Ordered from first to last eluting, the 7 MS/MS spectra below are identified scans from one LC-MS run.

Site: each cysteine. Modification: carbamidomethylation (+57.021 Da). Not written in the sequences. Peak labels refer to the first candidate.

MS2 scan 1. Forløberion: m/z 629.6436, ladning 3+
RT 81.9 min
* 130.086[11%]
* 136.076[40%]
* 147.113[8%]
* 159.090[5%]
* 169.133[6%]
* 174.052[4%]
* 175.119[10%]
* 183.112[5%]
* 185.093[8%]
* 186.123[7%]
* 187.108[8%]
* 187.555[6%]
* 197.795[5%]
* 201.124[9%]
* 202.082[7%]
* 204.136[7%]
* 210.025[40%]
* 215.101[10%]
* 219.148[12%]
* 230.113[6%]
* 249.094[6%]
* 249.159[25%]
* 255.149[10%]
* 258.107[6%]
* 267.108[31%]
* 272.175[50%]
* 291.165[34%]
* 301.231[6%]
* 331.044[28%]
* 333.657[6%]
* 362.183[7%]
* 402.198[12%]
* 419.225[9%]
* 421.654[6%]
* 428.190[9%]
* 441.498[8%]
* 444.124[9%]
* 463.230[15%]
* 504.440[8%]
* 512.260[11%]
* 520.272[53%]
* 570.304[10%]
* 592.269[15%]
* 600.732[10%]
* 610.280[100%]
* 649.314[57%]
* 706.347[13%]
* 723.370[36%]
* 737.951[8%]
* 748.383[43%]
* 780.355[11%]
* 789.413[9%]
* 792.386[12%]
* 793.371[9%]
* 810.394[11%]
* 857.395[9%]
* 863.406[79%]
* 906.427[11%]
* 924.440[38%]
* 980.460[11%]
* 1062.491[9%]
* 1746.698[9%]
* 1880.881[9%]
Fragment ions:
| m/z | ion |
|---|---|
| 147.113 | y1 |
| 204.136 | y2 |
| 291.165 | y3 |
| 419.225 | y4 |
| 520.272 | y5 |
| 649.314 | y6 |
| 748.383 | y7 |
| 863.406 | y8 |
| 267.108 | b2 |
| 610.280 | b5 |
| 723.370 | b6 |
| 362.183 | b6++ |
| 810.394 | b7 |
| 924.440 | b8 |
| 512.260 | b9++ |
| 130.086 | y1-NH3 |
| 186.123 | y2-H2O |
| 187.108 | y2-NH3 |
| 402.198 | y4-NH3 |
| 249.094 | b2-H2O |
| 463.230 | b4-H2O |
| 592.269 | b5-H2O |
| 792.386 | b7-H2O |
| 906.427 | b8-H2O |
| 183.112 | int(IS-H2O) |
| 201.124 | int(IS) |
| 202.082 | int(SN) |
| 215.101 | int(VD) |
| 230.113 | int(TQ) |
Assignment: HELTEISNVDVETQSGK picked at isotope +1 [high, 90%]
Share of listed intensity explained: 61%
Bond coverage: 13 of 16
Taxon: Homo sapiens
Neutral mass: 1885.909 Da (M+1 peak)
Order not fixed by the main ion series: H1-E2, L3-E5

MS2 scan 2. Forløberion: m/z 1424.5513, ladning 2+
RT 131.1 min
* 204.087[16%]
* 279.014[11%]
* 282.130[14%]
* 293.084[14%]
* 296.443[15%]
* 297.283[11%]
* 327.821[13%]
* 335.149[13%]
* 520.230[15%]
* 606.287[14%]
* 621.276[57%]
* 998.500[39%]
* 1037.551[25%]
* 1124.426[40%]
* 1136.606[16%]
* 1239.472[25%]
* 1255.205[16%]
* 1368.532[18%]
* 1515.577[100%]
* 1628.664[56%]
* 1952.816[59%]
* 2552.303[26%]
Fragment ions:
| m/z | ion |
|---|---|
| 335.149 | y2 |
| 520.230 | y4 |
| 621.276 | y5 |
| 1239.472 | y10 |
| 1515.577 | y12 |
| 1628.664 | y13 |
Assignment: CDCSGNSDPNLIFEDCDEVTGQCR [high, 90%]
Mass error: +1.4 ppm
Share of listed intensity explained: 43%
Bond coverage: 6 of 23
Taxon: Homo sapiens
Neutral mass: 2847.088 Da
Order not fixed by the main ion series: C1-L11, F13-E14, D15-V19, G21-Q22, C23-R24

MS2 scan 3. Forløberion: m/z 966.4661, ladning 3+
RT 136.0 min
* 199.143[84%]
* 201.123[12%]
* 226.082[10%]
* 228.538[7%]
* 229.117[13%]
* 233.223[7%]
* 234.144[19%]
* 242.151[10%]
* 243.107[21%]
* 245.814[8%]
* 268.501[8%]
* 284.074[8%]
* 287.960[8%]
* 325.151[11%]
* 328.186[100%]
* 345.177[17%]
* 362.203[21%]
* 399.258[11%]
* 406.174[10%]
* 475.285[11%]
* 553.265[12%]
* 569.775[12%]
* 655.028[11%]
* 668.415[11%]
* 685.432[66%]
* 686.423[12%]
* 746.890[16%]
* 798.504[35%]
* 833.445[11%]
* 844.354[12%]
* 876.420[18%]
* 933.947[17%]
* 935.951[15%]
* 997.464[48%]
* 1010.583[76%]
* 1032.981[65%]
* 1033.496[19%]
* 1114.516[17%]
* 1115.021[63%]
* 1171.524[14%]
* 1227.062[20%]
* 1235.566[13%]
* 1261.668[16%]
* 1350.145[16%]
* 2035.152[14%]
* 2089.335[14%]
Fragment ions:
| m/z | ion |
|---|---|
| 234.144 | y2 |
| 362.203 | y3 |
| 475.285 | y4 |
| 798.504 | y7 |
| 1010.583 | y9 |
| 997.464 | y17++ |
| 1032.981 | y18++ |
| 1114.516 | y19++ |
| 1235.566 | y21++ |
| 199.143 | b2 |
| 328.186 | b3 |
| 345.177 | y3-NH3 |
| 1227.062 | y21-NH3++ |
| 201.123 | int(VE-CO) |
| 229.117 | int(VE) |
| 242.151 | int(IQ) |
| 243.107 | int(NQ) |
| 1115.021 | y19++ isotope |
Assignment: VVEVNQYANECAEENHPDLPLIQSK picked at isotope +1 [high, 90%]
Share of listed intensity explained: 62%
Bond coverage: 11 of 24
Taxon: Homo sapiens
Neutral mass: 2896.376 Da (M+1 peak)
Order not fixed by the main ion series: N5-Q6, N9-H16, P17-D18, L19-L21, S24-K25

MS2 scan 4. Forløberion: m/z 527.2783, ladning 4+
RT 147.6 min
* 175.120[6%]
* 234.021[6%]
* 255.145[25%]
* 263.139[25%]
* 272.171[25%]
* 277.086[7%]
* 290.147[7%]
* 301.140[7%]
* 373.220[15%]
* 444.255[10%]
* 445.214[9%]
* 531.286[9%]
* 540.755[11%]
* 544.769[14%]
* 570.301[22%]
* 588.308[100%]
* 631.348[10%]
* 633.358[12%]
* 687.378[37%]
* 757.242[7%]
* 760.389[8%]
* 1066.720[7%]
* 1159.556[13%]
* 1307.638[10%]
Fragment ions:
| m/z | ion |
|---|---|
| 175.120 | y1 |
| 272.171 | y2 |
| 373.220 | y3 |
| 444.255 | y4 |
| 531.286 | y5 |
| 588.308 | y6 |
| 687.378 | y7 |
| 631.348 | b5 |
| 760.389 | b6 |
| 445.214 | b7++ |
| 544.769 | b9++ |
| 1159.556 | b10 |
| 255.145 | y2-NH3 |
| 570.301 | y6-H2O |
| 277.086 | int(EM[+15.9949]) |
| 290.147 | int(AAF) |
Assignment: KLLEM[+15.9949]EEQAAFLVGSATPR [very high, 99%]
Mass error: +0.7 ppm
Share of listed intensity explained: 79%
Bond coverage: 12 of 18
Taxon: Homo sapiens
Neutral mass: 2105.084 Da
Order not fixed by the main ion series: K1-M5, Q8-A9, F11-L12

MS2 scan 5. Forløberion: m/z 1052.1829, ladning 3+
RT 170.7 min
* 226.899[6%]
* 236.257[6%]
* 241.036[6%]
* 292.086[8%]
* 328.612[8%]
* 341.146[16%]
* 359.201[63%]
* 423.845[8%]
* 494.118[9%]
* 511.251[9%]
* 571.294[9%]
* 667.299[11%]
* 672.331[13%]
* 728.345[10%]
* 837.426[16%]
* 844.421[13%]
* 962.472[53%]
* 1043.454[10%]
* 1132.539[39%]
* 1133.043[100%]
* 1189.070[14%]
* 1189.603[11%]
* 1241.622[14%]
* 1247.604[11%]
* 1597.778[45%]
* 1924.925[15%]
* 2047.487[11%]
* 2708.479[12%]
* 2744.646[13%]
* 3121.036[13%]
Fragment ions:
| m/z | ion |
|---|---|
| 359.201 | y3 |
| 571.294 | y5 |
| 672.331 | y6 |
| 844.421 | y8 |
| 1241.622 | y11 |
| 1597.778 | y14 |
| 962.472 | y17++ |
| 1132.539 | y20++ |
| 1189.070 | y21++ |
| 341.146 | int(PQD) |
| 1133.043 | y20++ isotope |
Assignment: TTASMVSVLPQDPTQPCVHFLTATPDPSR picked at isotope +1 [high, 90%]
Share of listed intensity explained: 66%
Bond coverage: 9 of 28
Taxon: Homo sapiens
Neutral mass: 3153.527 Da (M+1 peak)
Order not fixed by the main ion series: T1-V8, P10-D12, P13-Q15, P16-V18, H19-L21, T22-A23, P25-D26, P27-R29

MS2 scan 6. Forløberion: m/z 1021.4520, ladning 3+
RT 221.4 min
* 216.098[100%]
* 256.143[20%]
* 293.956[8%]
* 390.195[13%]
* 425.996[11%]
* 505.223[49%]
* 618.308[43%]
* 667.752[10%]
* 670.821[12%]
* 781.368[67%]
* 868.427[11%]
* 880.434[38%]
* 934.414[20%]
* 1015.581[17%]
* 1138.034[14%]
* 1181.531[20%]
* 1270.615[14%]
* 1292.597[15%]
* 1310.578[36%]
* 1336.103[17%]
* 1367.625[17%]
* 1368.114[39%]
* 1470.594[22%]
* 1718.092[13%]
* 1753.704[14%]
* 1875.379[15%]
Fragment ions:
| m/z | ion |
|---|---|
| 390.195 | y3 |
| 505.223 | y4 |
| 618.308 | y5 |
| 781.368 | y6 |
| 880.434 | y7 |
| 1181.531 | y10 |
| 1310.578 | y11 |
| 1470.594 | y12 |
| 1753.704 | y14 |
| 934.414 | b8 |
Assignment: NPETDTYILFNPWCEDDAVYLDNEK picked at isotope +1 [high, 90%]
Share of listed intensity explained: 49%
Bond coverage: 10 of 24
Taxon: Homo sapiens
Neutral mass: 3061.334 Da (M+1 peak)
Order not fixed by the main ion series: N1-I8, L9-N11, P12-W13, D16-A18, N23-K25

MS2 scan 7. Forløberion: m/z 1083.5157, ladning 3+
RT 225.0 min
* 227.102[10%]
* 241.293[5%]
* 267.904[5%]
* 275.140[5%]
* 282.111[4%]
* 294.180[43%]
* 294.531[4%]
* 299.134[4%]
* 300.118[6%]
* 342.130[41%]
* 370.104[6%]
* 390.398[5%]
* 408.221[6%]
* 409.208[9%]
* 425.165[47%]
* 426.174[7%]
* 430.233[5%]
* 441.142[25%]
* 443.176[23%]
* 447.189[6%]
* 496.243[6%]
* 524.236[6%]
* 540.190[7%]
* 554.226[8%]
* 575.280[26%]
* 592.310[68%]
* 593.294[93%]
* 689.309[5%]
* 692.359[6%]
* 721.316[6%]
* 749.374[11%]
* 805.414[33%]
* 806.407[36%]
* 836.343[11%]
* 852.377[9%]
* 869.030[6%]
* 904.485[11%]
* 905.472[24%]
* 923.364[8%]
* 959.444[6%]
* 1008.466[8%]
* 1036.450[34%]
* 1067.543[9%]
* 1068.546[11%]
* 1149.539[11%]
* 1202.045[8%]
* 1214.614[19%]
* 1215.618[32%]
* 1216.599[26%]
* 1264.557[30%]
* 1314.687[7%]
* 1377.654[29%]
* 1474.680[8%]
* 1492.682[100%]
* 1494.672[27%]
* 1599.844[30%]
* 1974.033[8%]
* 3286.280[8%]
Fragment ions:
| m/z | ion |
|---|---|
| 294.180 | y2 |
| 409.208 | y3 |
| 496.243 | y4 |
| 593.294 | y5 |
| 692.359 | y6 |
| 749.374 | y7 |
| 806.407 | y8 |
| 905.472 | y9 |
| 1068.546 | y10 |
| 1215.618 | y11 |
| 1314.687 | y12 |
| 275.140 | b5++ |
| 721.316 | b7 |
| 836.343 | b8 |
| 923.364 | b9 |
| 1036.450 | b10 |
| 1149.539 | b11 |
| 575.280 | b11++ |
| 1264.557 | b12 |
| 1377.654 | b13 |
| 1492.682 | b14 |
| 1474.680 | b14-H2O |
| 1008.466 | b19-H2O++ |
| 227.102 | int(PE) |
| 282.111 | int(PSN[+0.9840]-H2O) |
| 300.118 | int(PSN[+0.9840]) |
| 342.130 | int(DPE) |
| 443.176 | int(PEDT) |
| 447.189 | int(PSN[+0.9840]F) |
Assignment: KGEFSGDDSLLDLDPEDTVFYVGGVPSN[+0.9840]FK [very high, 99%]
Mass error: +5.2 ppm
Share of listed intensity explained: 61%
Bond coverage: 20 of 29
Taxon: Homo sapiens
Neutral mass: 3247.525 Da
Order not fixed by the main ion series: K1-S5, G6-D7, P15-T18, F29-K30

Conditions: The sample originates from Homo sapiens. Label-free proteomics compared omental adipose tissue from individuals with gestational diabetes mellitus and individuals with normal glucose tolerance to find proteins linked to insulin resistance. Six patients per group were analysed, and follow-up knockdown work used 3T3-L1 adipocytes. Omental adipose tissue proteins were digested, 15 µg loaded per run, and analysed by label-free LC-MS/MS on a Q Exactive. Conditions of this sample: material: omental adipose tissue; method: label-free, Q Exactive. For digestion, trypsin was used. The experiment used HCD for fragmentation.